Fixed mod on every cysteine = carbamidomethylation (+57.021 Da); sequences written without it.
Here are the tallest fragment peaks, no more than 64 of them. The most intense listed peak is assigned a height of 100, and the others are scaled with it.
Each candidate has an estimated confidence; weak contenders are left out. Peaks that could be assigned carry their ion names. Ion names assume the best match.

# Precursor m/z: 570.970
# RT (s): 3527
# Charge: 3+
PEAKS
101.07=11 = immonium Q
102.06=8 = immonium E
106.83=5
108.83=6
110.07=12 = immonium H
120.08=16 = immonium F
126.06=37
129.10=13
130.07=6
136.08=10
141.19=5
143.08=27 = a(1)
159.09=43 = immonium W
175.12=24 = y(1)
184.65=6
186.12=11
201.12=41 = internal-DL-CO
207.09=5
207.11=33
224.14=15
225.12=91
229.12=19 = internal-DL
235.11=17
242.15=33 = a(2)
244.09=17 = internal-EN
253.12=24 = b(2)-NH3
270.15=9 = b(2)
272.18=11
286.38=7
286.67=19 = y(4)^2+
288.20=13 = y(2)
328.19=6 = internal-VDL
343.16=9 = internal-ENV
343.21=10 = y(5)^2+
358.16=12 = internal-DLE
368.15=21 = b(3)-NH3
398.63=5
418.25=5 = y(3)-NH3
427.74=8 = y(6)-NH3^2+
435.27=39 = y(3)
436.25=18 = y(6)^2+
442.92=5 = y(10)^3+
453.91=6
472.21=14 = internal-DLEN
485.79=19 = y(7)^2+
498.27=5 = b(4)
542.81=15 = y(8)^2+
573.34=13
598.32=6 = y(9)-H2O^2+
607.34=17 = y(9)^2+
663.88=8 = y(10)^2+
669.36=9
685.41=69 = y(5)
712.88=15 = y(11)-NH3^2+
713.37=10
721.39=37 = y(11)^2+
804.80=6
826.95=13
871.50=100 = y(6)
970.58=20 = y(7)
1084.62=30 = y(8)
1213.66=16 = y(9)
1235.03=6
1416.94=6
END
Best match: (+42.01)-QVDLENVWLHFIR - 0.99
Elemental formula: C80H119N21O21 | Calculated mass: 1709.8889 Da | Share of listed intensity explained: 70% | Bonds covered: 11 of 12 | Protein match: Procollagen-lysine,2-oxoglutarate 5-dioxygenase 2 (PLOD2, O00469) | Location: 615-627 | Taxon: Homo sapiens | Measured neutral mass: 1709.888 Da | Residues the ladder does not order: Q1-V2

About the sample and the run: This one is from Homo sapiens. The sample was digested using trypsin. Acquired with HCD fragmentation.